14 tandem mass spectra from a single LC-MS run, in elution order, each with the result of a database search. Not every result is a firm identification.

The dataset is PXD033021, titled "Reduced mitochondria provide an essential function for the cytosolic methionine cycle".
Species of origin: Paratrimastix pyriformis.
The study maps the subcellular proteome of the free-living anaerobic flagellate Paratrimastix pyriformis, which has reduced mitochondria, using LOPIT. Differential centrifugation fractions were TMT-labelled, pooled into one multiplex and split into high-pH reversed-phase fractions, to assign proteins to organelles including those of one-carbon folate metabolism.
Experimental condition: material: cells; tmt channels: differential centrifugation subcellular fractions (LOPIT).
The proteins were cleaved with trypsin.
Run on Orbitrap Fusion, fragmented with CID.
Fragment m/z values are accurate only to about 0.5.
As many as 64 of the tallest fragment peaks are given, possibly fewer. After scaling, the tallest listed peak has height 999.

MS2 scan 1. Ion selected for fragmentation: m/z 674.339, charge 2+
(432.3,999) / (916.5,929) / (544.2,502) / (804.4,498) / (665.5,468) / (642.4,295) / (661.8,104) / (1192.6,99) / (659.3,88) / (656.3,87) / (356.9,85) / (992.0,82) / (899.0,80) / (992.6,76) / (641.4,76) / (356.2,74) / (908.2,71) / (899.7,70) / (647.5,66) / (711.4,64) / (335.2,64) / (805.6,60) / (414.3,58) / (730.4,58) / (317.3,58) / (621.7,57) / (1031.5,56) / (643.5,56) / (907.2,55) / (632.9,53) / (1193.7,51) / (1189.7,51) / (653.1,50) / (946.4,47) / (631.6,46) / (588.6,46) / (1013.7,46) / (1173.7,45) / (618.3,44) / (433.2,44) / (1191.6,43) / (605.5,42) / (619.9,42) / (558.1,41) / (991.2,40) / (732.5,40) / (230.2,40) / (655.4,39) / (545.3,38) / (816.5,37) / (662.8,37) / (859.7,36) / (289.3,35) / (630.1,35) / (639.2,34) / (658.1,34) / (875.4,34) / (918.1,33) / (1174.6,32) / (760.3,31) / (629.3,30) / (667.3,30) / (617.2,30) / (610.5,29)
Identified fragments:
544.2  y5+
659.3  y6+ +D
730.4  y7+ +A
916.5  y9+ +GE
317.3  b1+ +[+229.1629]-S
432.3  b2+ +N[+0.9840]
618.3  b4+ +GE
804.4  b6+ +AD
875.4  b7+ +A
946.4  b8+ +A
1173.7  b10+ +LN
641.4  y6-H2O+
642.4  y6-NH3+
356.9  y7-H2O++
414.3  b2-H2O+
665.5  parent-H2O++
433.2  b2+ isotope
545.3  y5+ isotope
643.5  y6-NH3+ isotope
1174.6  b10+ isotope
Sequence: [+229.1629]-SN[+0.9840]GEADAALNR, high
Modifications: a TMT 6/10/11-plex tag on the N-terminus and deamidation on N2; Calculated mass: 1346.6629 Da; Backbone bonds with an ion: 8 of 10; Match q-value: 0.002

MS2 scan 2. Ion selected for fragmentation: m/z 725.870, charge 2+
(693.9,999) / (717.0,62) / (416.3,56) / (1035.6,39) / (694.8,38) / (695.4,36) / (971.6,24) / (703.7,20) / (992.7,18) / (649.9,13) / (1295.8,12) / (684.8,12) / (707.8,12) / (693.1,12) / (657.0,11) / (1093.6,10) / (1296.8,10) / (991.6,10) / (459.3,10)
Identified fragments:
416.3  y4+
1035.6  b8+
717.0  parent-H2O++
Sequence: [+229.1629]-AAMM[+15.9949]AAQDVAAR, very low; alternatively [+229.1629]-AAM[+15.9949]MAAQDVAAR, very low
Too few site-determining ions to place the modification firmly.

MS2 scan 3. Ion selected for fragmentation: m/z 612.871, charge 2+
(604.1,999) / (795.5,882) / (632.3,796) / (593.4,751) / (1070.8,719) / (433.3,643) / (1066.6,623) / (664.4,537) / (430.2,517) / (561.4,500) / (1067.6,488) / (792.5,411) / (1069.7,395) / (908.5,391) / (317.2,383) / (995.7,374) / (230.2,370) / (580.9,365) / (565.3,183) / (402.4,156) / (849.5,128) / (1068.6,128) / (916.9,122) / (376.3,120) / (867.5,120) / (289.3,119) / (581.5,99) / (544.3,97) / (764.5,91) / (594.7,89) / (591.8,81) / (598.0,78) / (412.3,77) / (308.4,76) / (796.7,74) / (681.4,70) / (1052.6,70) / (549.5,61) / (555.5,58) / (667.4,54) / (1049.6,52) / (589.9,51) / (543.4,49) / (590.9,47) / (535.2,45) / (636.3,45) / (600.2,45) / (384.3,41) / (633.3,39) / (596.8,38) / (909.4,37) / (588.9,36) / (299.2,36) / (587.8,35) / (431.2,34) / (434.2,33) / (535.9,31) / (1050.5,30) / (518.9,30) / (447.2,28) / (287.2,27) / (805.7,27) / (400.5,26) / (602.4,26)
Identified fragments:
376.3  y1+ +K[+229.1629]
433.3  y2+ +G
561.4  y3+ +Q
632.3  y4+ +A
795.5  y5+ +Y
908.5  y6+ +L
317.2  b1+ +[+229.1629]-S
430.2  b2+ +L
593.4  b3+ +Y
664.4  b4+ +A
792.5  b5+ +Q
849.5  b6+ +G
543.4  y3-H2O+
544.3  y3-NH3+
412.3  b2-H2O+
289.3  a1+
402.4  a2+
565.3  a3+
764.5  a5+
604.1  parent-H2O++
431.2  b2+ isotope
434.2  y2+ isotope
633.3  y4+ isotope
909.4  y6+ isotope
Sequence: [+229.1629]-SLYAQGK[+229.1629], high
Modifications: a TMT 6/10/11-plex tag on the N-terminus and a TMT 6/10/11-plex tag on K7; Calculated mass: 1223.7280 Da; Backbone bonds with an ion: 6 of 6; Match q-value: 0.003

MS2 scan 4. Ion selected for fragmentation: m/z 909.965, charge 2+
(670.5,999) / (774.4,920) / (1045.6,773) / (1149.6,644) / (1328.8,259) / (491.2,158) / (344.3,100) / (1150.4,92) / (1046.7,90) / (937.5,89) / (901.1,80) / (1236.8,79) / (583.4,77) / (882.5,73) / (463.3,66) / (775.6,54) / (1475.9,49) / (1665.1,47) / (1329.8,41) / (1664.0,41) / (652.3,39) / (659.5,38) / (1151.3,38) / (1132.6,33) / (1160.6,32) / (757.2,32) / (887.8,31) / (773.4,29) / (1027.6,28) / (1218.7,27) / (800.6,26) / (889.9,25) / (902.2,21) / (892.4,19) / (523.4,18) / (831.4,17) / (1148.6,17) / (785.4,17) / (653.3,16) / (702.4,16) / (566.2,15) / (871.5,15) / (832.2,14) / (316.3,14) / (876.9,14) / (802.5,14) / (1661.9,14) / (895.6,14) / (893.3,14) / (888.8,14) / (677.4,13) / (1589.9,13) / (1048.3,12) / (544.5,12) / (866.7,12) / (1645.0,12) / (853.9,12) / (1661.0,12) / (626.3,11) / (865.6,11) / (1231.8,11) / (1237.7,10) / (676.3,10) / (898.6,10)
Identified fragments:
583.4  y5+
670.5  y6+ +S
882.5  y8+ +PD
1045.6  y9+ +Y
1160.6  y10+ +D
1328.8  y12+ +PA
1475.9  y13+ +F
344.3  b1+ +[+229.1629]-N
491.2  b2+ +F
659.5  b4+ +PA
774.4  b5+ +D
937.5  b6+ +Y
1149.6  b8+ +PD
1236.8  b9+ +S
652.3  y6-H2O+
1027.6  y9-H2O+
1132.6  b8-NH3+
1218.7  b9-H2O+
463.3  a2+
901.1  parent-H2O++
653.3  y6-H2O+ isotope
775.6  b5+ isotope
1046.7  y9+ isotope
1237.7  b9+ isotope
1329.8  y12+ isotope
Sequence: [+229.1629]-NFPADYPDSPPTLR, high
Modifications: a TMT 6/10/11-plex tag on the N-terminus; Calculated mass: 1817.9151 Da; Backbone bonds with an ion: 7 of 13; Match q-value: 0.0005

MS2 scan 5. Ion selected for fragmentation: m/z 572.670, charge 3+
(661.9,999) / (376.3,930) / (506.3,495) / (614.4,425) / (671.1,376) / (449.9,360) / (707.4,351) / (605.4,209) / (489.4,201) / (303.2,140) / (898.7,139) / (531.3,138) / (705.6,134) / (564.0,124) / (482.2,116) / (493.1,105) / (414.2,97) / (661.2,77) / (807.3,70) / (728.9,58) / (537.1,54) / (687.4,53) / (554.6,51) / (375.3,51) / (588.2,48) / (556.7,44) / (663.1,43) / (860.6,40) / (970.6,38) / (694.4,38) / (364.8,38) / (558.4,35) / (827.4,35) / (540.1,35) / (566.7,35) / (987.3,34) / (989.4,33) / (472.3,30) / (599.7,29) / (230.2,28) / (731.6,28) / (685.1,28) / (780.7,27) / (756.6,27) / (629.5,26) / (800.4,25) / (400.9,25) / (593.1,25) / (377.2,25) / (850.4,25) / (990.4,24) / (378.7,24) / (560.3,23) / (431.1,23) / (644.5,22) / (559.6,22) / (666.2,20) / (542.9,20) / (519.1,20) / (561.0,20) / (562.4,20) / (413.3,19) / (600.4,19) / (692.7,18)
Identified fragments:
376.3  y1+ +K[+229.1629]
489.4  y2+ +I
705.6  y4+ +ES
588.2  b4+
756.6  b6+ +PA
827.4  b7+ +A
414.2  b7++
898.7  b8+ +A
449.9  b8++
506.3  b9++ +I
614.4  b11++ +ES
671.1  b12++ +I
687.4  y4-H2O+
605.4  b11-H2O++
661.9  b12-H2O++
377.2  y1+ isotope
Sequence: [+229.1629]-AN[+0.9840]TAPAAAIESIK[+229.1629], fairly high
Modifications: a TMT 6/10/11-plex tag on the N-terminus, deamidation on N2 and a TMT 6/10/11-plex tag on K13; Calculated mass: 1714.9871 Da; Backbone bonds with an ion: 7 of 12; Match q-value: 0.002

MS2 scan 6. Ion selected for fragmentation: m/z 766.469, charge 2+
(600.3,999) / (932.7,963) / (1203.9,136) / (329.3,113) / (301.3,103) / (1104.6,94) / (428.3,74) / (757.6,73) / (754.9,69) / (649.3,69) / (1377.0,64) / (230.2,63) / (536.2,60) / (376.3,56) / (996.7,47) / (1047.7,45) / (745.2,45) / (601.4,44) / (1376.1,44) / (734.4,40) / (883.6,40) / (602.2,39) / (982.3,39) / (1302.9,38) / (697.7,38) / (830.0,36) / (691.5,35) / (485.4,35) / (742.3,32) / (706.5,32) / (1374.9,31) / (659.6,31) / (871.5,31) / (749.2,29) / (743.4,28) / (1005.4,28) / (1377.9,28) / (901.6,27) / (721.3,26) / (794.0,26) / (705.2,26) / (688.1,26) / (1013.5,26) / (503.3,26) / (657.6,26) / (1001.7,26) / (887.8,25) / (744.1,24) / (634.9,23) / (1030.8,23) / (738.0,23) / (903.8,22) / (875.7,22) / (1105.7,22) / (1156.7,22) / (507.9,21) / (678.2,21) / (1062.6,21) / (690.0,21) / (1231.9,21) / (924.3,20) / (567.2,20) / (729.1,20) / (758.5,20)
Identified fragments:
376.3  y1+ +K[+229.1629]
536.2  y2+ +C[+57.0215]
649.3  y3+ +L
875.7  y5+ +IL
932.7  y6+ +G
1047.7  y7+ +N[+0.9840]
1104.6  y8+ +G
1203.9  y9+ +V
329.3  b1+ +[+229.1629]-V
428.3  b2+ +V
485.4  b3+ +G
600.3  b4+ +N[+0.9840]
883.6  b7+ +GIL
996.7  b8+ +L
1156.7  b9+ +C[+57.0215]
301.3  a1+
757.6  parent-H2O++
601.4  b4+ isotope
1105.7  y8+ isotope
Sequence: [+229.1629]-VVGN[+0.9840]GILLC[+57.0215]K[+229.1629], high
Modifications: a TMT 6/10/11-plex tag on the N-terminus, deamidation on N4, carbamidomethylation on C9 and a TMT 6/10/11-plex tag on K10; Calculated mass: 1530.9209 Da; Backbone bonds with an ion: 8 of 9; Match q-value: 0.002

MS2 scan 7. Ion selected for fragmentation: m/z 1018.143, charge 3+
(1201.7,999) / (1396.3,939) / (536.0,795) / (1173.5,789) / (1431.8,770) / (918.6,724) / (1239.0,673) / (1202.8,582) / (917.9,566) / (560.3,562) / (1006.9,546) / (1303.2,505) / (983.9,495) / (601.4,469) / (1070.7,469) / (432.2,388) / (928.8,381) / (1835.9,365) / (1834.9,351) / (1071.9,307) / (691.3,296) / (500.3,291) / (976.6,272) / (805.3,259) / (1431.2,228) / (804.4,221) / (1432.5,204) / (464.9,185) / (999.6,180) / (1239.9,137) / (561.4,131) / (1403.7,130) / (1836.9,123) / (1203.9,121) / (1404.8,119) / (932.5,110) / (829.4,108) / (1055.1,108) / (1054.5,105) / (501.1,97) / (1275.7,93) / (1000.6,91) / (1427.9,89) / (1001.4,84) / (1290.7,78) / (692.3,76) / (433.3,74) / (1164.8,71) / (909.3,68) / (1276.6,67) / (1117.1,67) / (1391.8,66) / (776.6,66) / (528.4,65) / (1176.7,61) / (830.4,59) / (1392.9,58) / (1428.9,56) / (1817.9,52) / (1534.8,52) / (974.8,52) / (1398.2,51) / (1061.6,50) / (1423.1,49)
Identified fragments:
432.2  y3+ +WAR
560.3  y4+ +Q
691.3  y5+ +M
804.4  y6+ +L
932.5  y7+ +Q
1061.6  y8+ +E
1176.7  y9+ +D
1290.7  y10+ +N
1391.8  y11+ +T
776.6  y12++ +C[+57.0215]
805.3  y13++ +G
1834.9  y15+ +PE
917.9  y15++
528.4  b3+ +[+229.1629]-QAV
829.4  b6+ +EDG
464.9  b7++ +V
999.6  b8+ +A
1070.7  b9+ +A
536.0  b9++
1403.7  b23++
1534.8  y12-NH3+
1817.9  y15-NH3+
500.3  a3+ or b8++
433.3  y3+ isotope
561.4  y4+ isotope
692.3  y5+ isotope
830.4  b6+ isotope
1000.6  b8+ isotope
1071.9  b9+ isotope
1392.9  y11+ isotope
1835.9  y15+ isotope
Sequence: [+229.1629]-QAVEDGVAAM[+15.9949]PEGC[+57.0215]TNDEQLMQWAR as its M+1 isotope, fairly high
Modifications: a TMT 6/10/11-plex tag on the N-terminus, oxidation on M10 and carbamidomethylation on C14; Calculated mass: 3050.3735 Da; Backbone bonds with an ion: 18 of 24; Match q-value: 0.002

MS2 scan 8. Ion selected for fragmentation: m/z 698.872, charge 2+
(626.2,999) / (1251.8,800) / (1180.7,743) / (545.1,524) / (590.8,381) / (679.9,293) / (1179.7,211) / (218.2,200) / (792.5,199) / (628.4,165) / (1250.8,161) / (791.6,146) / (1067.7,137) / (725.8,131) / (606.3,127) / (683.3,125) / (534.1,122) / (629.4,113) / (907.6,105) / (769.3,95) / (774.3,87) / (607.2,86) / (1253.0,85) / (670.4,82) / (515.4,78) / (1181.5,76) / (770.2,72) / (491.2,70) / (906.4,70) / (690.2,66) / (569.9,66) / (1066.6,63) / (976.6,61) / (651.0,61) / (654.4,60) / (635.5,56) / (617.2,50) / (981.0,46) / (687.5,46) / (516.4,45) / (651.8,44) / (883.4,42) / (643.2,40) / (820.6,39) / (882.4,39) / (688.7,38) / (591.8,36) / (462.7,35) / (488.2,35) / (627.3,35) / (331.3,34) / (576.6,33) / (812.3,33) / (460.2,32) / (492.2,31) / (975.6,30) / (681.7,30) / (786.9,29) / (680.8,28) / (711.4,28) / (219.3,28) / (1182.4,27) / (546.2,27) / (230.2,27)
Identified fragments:
218.2  y2+ +AQ
331.3  y3+ +I
491.2  y4+ +C[+57.0215]
606.3  y5+ +D
769.3  y6+ +Y
882.4  y7+ +L
515.4  b3+ +[+229.1629]-ATL
628.4  b4+ +L
791.6  b5+ +Y
1066.6  b7+ +DC[+57.0215]
1179.7  b8+ +I
1250.8  b9+ +A
492.2  y4+ isotope
Sequence: [+229.1629]-ATLLYDC[+57.0215]IAQ, fairly high
Modifications: a TMT 6/10/11-plex tag on the N-terminus and carbamidomethylation on C7; Calculated mass: 1395.7271 Da; Backbone bonds with an ion: 7 of 9; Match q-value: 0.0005

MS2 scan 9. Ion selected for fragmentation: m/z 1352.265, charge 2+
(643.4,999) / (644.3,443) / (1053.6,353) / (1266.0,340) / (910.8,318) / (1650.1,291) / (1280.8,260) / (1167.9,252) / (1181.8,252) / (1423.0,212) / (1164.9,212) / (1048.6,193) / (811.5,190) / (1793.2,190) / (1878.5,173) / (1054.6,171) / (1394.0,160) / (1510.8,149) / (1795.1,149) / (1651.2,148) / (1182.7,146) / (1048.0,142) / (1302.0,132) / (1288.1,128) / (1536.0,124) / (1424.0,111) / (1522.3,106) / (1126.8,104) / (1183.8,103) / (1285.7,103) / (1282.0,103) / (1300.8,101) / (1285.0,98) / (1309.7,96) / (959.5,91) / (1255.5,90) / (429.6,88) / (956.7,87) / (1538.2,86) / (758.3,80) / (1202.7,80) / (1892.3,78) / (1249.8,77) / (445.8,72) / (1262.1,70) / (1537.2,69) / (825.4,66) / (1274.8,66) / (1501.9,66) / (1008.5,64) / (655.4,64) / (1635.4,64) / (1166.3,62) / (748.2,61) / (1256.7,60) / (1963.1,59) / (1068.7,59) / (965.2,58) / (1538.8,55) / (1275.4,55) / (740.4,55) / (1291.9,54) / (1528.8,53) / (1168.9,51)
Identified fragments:
825.4  y7+
956.7  y8+ +M
1053.6  y9+ +P
1181.8  y10+ +Q
1309.7  y11+ +Q
655.4  y11++
1423.0  y12+ +L
1536.0  y13+ +I
1793.2  y16+ +TGV
1892.3  y17+ +V
1963.1  y18+ +A
643.4  b4+
740.4  b5+ +P
811.5  b6+ +A
910.8  b7+ +V
1068.7  b9+ +TG
1167.9  b10+ +V
1280.8  b11+ +I
1394.0  b12+ +L
1650.1  b14+ +QQ
1291.9  y11-H2O+
429.6  a2+
644.3  b4+ isotope
1054.6  y9+ isotope
1168.9  b10+ isotope
1182.7  y10+ isotope
1282.0  b11+ isotope
1424.0  y12+ isotope
1537.2  y13+ isotope
1651.2  b14+ isotope
Sequence: [+229.1629]-LNADPAVTGVILQQPMPQQIAIR as its M+1 isotope, high
Modifications: a TMT 6/10/11-plex tag on the N-terminus; Calculated mass: 2701.5152 Da; Backbone bonds with an ion: 12 of 22; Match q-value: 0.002

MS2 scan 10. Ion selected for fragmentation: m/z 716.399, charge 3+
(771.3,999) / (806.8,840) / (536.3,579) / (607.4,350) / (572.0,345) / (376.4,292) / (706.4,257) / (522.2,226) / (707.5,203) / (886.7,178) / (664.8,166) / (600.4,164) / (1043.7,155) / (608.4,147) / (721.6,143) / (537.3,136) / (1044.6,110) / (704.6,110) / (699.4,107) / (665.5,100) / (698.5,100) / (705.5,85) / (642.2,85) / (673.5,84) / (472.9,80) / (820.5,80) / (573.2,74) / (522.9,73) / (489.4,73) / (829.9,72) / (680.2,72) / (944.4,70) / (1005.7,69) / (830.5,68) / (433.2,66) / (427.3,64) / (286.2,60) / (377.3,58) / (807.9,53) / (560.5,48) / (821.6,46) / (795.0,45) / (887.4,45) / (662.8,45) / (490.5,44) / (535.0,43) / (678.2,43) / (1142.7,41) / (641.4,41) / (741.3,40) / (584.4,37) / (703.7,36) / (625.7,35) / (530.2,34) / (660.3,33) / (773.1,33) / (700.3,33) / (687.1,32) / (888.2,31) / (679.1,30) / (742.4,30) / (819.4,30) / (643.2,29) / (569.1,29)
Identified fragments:
376.4  y1+ +K[+229.1629]
536.3  y2+ +C[+57.0215]
607.4  y3+ +A
706.4  y4+ +V
819.4  y5+ +I
1005.7  y7+ +GE
887.4  b7+
472.9  b8++ +G
1043.7  b9+ +V
522.2  b9++
1142.7  b10+ +V
572.0  b10++
600.4  b11++ +G
664.8  b12++ +E
721.6  b13++ +I
771.3  b14++ +V
806.8  b15++ +A
886.7  b16++ +C[+57.0215]
377.3  y1+ isotope
537.3  y2+ isotope
608.4  y3+ isotope
888.2  b7+ isotope
1044.6  b9+ isotope
Sequence: [+229.1629]-GTADQ[+0.9840]LAGVVGEIVAC[+57.0215]K[+229.1629], fairly high
Modifications: a TMT 6/10/11-plex tag on the N-terminus, deamidation on Q5, carbamidomethylation on C16 and a TMT 6/10/11-plex tag on K17; Calculated mass: 2146.1710 Da; Backbone bonds with an ion: 10 of 16; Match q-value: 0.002

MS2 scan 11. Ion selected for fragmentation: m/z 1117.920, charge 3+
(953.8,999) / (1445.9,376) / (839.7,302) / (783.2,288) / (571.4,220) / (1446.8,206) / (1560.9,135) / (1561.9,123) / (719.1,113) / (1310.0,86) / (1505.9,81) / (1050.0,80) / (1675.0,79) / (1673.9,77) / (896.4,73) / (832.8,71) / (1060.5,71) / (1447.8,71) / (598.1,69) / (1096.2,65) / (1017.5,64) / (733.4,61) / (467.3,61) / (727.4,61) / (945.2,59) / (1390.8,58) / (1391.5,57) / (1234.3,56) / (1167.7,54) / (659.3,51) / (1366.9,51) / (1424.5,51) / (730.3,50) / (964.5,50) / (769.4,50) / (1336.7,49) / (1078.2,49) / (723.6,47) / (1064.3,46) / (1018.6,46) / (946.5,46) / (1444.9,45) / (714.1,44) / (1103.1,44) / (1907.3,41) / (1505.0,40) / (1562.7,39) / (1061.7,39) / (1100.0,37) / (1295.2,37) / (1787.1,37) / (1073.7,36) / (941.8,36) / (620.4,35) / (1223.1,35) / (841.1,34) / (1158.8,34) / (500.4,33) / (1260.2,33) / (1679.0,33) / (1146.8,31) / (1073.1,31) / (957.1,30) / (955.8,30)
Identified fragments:
620.4  y3+ +DEK[+229.1629]
733.4  y4+ +I
946.5  y6+ +NV
1017.5  y7+ +A
1146.8  y8+ +E
1445.9  y11+ +PDS
723.6  y11++
1560.9  y12+ +D
1673.9  y13+ +L
1787.1  y14+ +I
1390.8  y22++
1505.0  y24++ +LD
571.4  b3+ +[+229.1629]-ILD
467.3  b6++ +PQH
719.1  b10++
783.2  b11++ +Q
839.7  b12++ +I
953.8  b14++ +LD
1103.1  b17++ +PDS
1260.2  b20++ +EAN
1310.0  b21++ +V
1018.6  y7+ isotope
1446.8  y11+ isotope
1561.9  y12+ isotope
1675.0  y13+ isotope
Sequence: [+229.1629]-ILDPQHMMLQQILDPDSEANVIDEK[+229.1629] as its M+1 isotope, high
Modifications: a TMT 6/10/11-plex tag on the N-terminus and a TMT 6/10/11-plex tag on K25; Calculated mass: 3349.7304 Da; Backbone bonds with an ion: 14 of 24; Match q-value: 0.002

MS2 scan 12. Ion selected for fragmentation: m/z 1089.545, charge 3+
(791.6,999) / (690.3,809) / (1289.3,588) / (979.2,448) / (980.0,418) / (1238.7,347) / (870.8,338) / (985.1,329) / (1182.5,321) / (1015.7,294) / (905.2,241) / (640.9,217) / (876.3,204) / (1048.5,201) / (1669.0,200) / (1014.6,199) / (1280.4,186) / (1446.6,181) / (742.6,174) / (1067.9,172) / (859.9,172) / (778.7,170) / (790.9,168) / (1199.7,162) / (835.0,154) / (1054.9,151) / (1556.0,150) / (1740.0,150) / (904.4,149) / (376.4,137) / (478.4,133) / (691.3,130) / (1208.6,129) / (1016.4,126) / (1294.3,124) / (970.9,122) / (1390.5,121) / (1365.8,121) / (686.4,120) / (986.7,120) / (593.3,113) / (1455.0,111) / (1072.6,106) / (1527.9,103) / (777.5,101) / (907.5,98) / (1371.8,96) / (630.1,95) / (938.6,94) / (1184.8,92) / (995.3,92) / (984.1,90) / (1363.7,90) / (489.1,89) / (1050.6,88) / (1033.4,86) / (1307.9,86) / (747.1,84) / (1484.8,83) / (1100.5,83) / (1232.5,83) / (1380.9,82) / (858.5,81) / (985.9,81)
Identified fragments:
478.4  y3+ +LW[+3.9949]R
593.3  y4+ +D
690.3  y5+ +P
791.6  y6+ +T
904.4  y7+ +L
630.1  b4+
777.5  b5+ +F
876.3  b6+ +V
1048.5  b8+ +TA
1208.6  b9+ +C[+57.0215]
1371.8  b10+ +Y
1484.8  b11+ +L
1669.0  b13+ +AL
835.0  b13++
1740.0  b14+ +A
870.8  b14++
985.1  b16++ +QT
1100.5  b18++ +C[+57.0215]A
1182.5  b19++ +Y
1238.7  b20++ +L
1289.3  b21++ +T
1050.6  y8-NH3+
858.5  b6-H2O+
691.3  y5+ isotope
Sequence: [+229.1629]-TQGNFVTAC[+57.0215]YLALAQTC[+57.0215]AYLTPDLW[+3.9949]R, fairly high
Modifications: a TMT 6/10/11-plex tag on the N-terminus, carbamidomethylation on C9, carbamidomethylation on C17 and oxidation to kynurenine on W25; Calculated mass: 3265.6103 Da; Backbone bonds with an ion: 16 of 25; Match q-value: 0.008

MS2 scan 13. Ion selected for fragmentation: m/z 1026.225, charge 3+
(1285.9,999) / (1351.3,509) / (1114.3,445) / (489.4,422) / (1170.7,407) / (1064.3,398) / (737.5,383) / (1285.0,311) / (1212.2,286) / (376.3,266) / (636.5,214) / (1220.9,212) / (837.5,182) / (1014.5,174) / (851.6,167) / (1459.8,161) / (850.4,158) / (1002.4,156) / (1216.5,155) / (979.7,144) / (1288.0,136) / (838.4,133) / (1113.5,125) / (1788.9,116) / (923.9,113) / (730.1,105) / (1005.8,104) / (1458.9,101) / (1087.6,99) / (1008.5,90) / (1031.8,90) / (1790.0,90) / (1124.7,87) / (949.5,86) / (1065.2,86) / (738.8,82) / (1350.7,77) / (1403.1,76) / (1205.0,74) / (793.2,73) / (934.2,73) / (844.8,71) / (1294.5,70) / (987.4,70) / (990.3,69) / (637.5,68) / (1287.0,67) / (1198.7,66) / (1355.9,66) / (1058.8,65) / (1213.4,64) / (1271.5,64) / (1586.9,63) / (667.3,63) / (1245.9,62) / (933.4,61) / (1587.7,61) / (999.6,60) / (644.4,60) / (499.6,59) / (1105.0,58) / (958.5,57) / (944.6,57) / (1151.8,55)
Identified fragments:
376.3  y1+ +K[+229.1629]
489.4  y2+ +L
636.5  y3+ +F
737.5  y4+ +T
1288.0  y10+
644.4  y10++
1403.1  y11+ +D
958.5  b8+
1087.6  b9+ +E
1216.5  b10+ +E
1458.9  b12+ +EL
730.1  b12++
1586.9  b13+ +Q
837.5  b14++ +S
1788.9  b15+ +D
1064.3  b19++
1113.5  b20++ +V
1220.9  b22++ +LT
1350.7  b24++ +FL
1198.7  b10-H2O+
1285.0  b23-H2O++
637.5  y3+ isotope
1587.7  b13+ isotope
1790.0  b15+ isotope
Sequence: [+229.1629]-LGAGTEAEEEELQSDPAVAVLTFLK[+229.1629] as its M+1 isotope, fairly high
Modifications: a TMT 6/10/11-plex tag on the N-terminus and a TMT 6/10/11-plex tag on K25; Calculated mass: 3074.6429 Da; Backbone bonds with an ion: 13 of 24; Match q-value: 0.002

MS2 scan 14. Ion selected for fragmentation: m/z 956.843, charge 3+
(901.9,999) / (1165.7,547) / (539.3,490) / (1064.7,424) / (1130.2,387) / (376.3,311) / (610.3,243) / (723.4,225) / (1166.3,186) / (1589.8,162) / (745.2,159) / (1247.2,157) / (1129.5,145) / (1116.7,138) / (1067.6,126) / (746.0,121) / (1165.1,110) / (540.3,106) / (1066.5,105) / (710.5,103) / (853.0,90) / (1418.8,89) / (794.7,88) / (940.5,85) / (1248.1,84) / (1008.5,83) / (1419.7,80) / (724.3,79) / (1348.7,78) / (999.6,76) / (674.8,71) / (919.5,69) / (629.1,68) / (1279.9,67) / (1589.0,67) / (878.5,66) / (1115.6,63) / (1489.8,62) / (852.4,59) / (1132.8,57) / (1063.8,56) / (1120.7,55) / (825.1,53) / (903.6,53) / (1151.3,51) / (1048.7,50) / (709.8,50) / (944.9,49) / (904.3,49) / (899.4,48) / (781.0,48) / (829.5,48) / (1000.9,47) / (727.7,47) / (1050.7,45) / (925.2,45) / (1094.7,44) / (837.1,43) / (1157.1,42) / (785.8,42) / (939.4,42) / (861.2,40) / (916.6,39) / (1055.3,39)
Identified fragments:
376.3  y1+ +K[+229.1629]
539.3  y2+ +Y
610.3  y3+ +A
723.4  y4+ +L
1066.5  y7+ +ITE
1165.7  y8+ +V
1116.7  b8+
1418.8  b11+ +C[+57.0215]AA
709.8  b11++
745.2  b12++ +A
794.7  b13++ +V
901.9  b15++ +NV
1008.5  b17++ +IT
1129.5  b19++ +EL
1165.1  b20++ +A
1067.6  y18-H2O++
785.8  b13-H2O++
1120.7  b19-H2O++
540.3  y2+ isotope
724.3  y4+ isotope
1419.7  b11+ isotope
Sequence: [+229.1629]-LEDESVDVC[+57.0215]AAAVNVITELAYK[+229.1629] as its M+1 isotope, high
Modifications: a TMT 6/10/11-plex tag on the N-terminus, carbamidomethylation on C9 and a TMT 6/10/11-plex tag on K22; Calculated mass: 2866.5040 Da; Backbone bonds with an ion: 11 of 21; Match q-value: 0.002